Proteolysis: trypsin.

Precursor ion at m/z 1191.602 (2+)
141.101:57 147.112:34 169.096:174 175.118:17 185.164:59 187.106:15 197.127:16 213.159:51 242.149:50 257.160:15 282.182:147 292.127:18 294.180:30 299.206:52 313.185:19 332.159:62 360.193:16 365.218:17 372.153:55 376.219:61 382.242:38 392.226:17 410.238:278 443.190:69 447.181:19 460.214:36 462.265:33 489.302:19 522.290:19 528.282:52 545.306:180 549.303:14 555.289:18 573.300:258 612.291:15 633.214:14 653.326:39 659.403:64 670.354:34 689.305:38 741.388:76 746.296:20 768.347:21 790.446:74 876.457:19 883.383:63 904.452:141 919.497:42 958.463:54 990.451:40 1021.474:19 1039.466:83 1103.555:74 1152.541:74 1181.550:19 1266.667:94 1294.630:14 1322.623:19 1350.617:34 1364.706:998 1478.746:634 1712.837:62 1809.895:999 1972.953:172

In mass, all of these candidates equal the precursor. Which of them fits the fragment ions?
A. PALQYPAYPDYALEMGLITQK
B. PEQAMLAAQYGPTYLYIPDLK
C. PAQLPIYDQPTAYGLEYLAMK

The peptide is PALQYPAYPDYALEMGLITQK (A). How many b and y ions match? 19 for A, 1 for B and 4 for C.

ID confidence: 99%
Assigned peaks: y1 +K (147.112), y3 +TQ (376.219), y4 +I (489.302), y6 +GL (659.403), y7 +M (790.446), y8 +E (919.497), y11 +YAL (1266.667), y13 +PD (1478.746), y15 +AY (1712.837), y16 +P (1809.895), y17 +Y (1972.953), b2 +PA (169.096), b3 +L (282.182), b4 +Q (410.238), b5 +Y (573.300), b6 +P (670.354), b7 +A (741.388), b8 +Y (904.452), b12 (1350.617), y2-H2O (257.160), b4-H2O (392.226), b5-H2O (555.289), b6-NH3 (653.326), a2 (141.101), a4 (382.242), a5 (545.306), a8 (876.457), internal LQ (242.149), internal QY (292.127), internal ALQ (313.185), internal YPA (332.159), internal AYPD (447.181), internal QYPA (460.214), internal PDYALE (689.305)